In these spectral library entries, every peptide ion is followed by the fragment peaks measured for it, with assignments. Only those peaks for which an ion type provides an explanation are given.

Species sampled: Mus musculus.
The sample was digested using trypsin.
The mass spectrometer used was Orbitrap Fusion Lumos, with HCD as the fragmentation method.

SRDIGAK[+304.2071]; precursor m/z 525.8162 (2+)
<peaks>
227.114 / 568 <b2-NH3>
244.141 / 328 <b2>
305.215 / 198 <cleaved tag>
342.141 / 754 <b3-NH3>
359.167 / 600 <b3>
451.320 / 394 <y1>
472.252 / 71 <b4>
473.788 / 83 <y6-NH3^2+>
512.247 / 86 <b5-NH3>
516.808 / 83 <precursor-H2O^2+>
522.358 / 173 <y2>
529.273 / 57 <b5>
572.315 / 156 <a6>
579.379 / 999 <y3>
583.288 / 50 <b6-NH3>
600.311 / 227 <b6>
692.464 / 286 <y4>
807.490 / 333 <y5>
</peaks>
Confidence: firm

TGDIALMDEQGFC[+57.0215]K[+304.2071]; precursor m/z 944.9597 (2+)
<peaks>
104.053 / 41 <Imm-M>
157.134 / 115 <int IA-CO>
159.077 / 86 <b2>
185.128 / 227 <int IA>
201.124 / 101 <int DI-CO>
229.118 / 42 <int DI>
245.078 / 87 <int DE>
245.132 / 47 <int LM>
247.075 / 79 <int MD>
256.093 / 63 <b3-H2O>
274.104 / 999 <b3>
286.139 / 70 <int GDI>
298.213 / 51 <int IAL>
300.154 / 80 <int DIA>
305.215 / 114 <cleaved tag>
357.177 / 89 <int GDIA>
359.193 / 188 <a4>
360.158 / 49 <int LMD>
369.177 / 95 <b4-H2O>
387.188 / 173 <b4>
430.231 / 133 <a5>
440.214 / 311 <b5-H2O>
451.320 / 440 <y1>
458.225 / 350 <b5>
543.314 / 54 <a6>
553.299 / 93 <b6-H2O>
571.310 / 108 <b6>
611.351 / 649 <y2>
758.420 / 237 <y3>
815.441 / 652 <y4>
926.473 / 195 <y5-NH3>
1054.534 / 77 <y6-H2O>
1072.544 / 207 <y6>
1187.571 / 244 <y7>
1318.607 / 162 <y8>
1431.683 / 81 <y9>
</peaks>
Confidence: firm

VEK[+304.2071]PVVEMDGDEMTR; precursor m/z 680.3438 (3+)
<peaks>
102.055 / 39 <Imm-E>
169.134 / 908 <int PV-CO>
171.149 / 44 <int VV-CO>
175.119 / 156 <y1>
197.129 / 729 <int PV>
199.144 / 50 <int VV>
201.123 / 347 <a2>
229.118 / 335 <b2>
259.140 / 46 <y2-NH3>
276.167 / 54 <y2>
296.197 / 252 <int PVV>
305.215 / 530 <cleaved tag>
331.214 / 61 <b3^2+>
379.741 / 79 <b4^2+>
407.206 / 138 <y3>
425.240 / 146 <int PVVE>
429.274 / 144 <b5^2+>
478.810 / 38 <b6^2+>
530.363 / 82 <int K[+304.2071]P>
536.250 / 440 <y4>
544.344 / 55 <int EK[+304.2071]-H2O>
562.353 / 446 <int EK[+304.2071]>
629.432 / 172 <int K[+304.2071]PV>
633.426 / 140 <a3>
643.410 / 118 <b3-H2O>
651.275 / 51 <y5>
661.421 / 710 <b3>
708.299 / 879 <y6>
728.500 / 40 <int K[+304.2071]PVV>
758.478 / 39 <b4>
823.326 / 525 <y7>
829.553 / 43 <a5>
857.543 / 110 <b5>
905.953 / 93 <y13^2+>
954.366 / 696 <y8>
1065.399 / 184 <y9-H2O>
1083.409 / 973 <y9>
1182.477 / 999 <y10>
1281.547 / 195 <y11>
1378.599 / 186 <y12>
</peaks>
Confidence: firm